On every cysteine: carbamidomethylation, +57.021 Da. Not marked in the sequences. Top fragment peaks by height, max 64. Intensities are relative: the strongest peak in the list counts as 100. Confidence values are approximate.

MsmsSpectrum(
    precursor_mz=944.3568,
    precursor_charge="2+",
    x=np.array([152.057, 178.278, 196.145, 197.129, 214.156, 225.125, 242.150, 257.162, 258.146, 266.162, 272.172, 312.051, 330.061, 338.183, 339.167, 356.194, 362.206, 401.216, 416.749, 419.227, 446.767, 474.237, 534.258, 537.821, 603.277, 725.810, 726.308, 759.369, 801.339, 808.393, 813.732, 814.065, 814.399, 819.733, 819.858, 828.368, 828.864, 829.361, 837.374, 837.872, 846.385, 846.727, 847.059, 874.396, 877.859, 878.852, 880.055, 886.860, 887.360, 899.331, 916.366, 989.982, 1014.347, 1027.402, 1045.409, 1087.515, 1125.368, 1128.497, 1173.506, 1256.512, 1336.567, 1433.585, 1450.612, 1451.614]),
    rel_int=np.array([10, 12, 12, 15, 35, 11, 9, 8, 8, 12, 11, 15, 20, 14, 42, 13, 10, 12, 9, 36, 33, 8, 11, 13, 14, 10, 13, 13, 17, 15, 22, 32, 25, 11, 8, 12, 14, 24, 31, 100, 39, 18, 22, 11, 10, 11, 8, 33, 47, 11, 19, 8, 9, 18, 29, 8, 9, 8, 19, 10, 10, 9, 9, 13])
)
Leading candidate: QINYKEDS[+79.9663]ES[+79.9663]DGSQK, firm, 99%
Modifications: phosphorylation on S8 and phosphorylation on S10
Formula: C70H112N20O37P2
Theoretical neutral mass: 1886.6972 Da
Precursor error: +1.0 ppm
Share of listed intensity explained: 23%
Bond coverage: 5 of 14
Observed mass: 1886.699 Da
Order not fixed by the main ion series: Q1-I2, Y4-S10, S13-K15
Labelled peaks: {"a2": 214.156, "b2-17": 225.125, "b2": 242.150, "y2-18": 257.162, "y2-17": 258.146, "b3-18": 338.183, "b3-17": 339.167, "b3": 356.194, "y3": 362.206, "y4-18": 401.216, "y4": 419.227, "y5": 534.258, "y6-98": 603.277, "b6-17": 759.369, "b7-17": 874.396, "y9-98": 1014.347}

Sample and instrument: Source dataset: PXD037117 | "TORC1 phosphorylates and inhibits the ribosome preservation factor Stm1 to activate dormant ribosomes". Species in the dataset: Saccharomyces cerevisiae and Homo sapiens. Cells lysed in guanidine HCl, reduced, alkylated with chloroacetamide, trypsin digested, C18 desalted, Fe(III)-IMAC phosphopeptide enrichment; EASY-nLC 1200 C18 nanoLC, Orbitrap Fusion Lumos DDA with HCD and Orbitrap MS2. The instrument was Orbitrap Fusion Lumos.